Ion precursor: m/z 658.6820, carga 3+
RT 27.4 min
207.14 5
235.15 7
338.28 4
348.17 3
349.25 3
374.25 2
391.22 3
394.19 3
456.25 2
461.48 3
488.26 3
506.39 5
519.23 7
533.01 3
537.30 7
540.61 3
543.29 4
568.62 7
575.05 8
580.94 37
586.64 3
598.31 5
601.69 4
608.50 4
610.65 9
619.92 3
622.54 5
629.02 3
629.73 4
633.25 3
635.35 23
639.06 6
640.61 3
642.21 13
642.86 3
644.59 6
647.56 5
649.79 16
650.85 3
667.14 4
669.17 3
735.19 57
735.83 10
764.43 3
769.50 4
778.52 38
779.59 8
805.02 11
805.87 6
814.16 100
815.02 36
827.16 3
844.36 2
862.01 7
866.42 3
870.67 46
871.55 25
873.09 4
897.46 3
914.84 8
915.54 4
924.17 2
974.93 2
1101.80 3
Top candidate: AYLASPEHVNRPVHGAQK (prob. 0.99)
Elemental formula: C87H136N28O25; Precursor error: +0.5 ppm; Bonds covered: 6 of 17; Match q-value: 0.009; Measured neutral mass: 1973.024 Da
Fragment annotation: 735.19 -> y13^2; 778.52 -> y14^2; 814.16 -> y15^2; 870.67 -> y16^2; 580.94 -> y16^3; 635.35 -> y17^3; 235.15 -> b2; 348.17 -> b3; 506.39 -> b5; 619.92 -> b11^2; 805.02 -> y15-H2O^2; 488.26 -> b5-H2O; 207.14 -> a2

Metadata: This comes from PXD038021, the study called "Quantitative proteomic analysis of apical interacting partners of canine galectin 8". Sample: Canis lupus familiaris. Recorded for this sample: treatment: GST-galectin 8 pull-down; extract: apical biotinylation and two-step affinity purification. For digestion, trypsin was used. Fragmentation by CID; spectra measured on LTQ Orbitrap Elite. Fragment masses are of low resolution, good to about 0.5 m/z.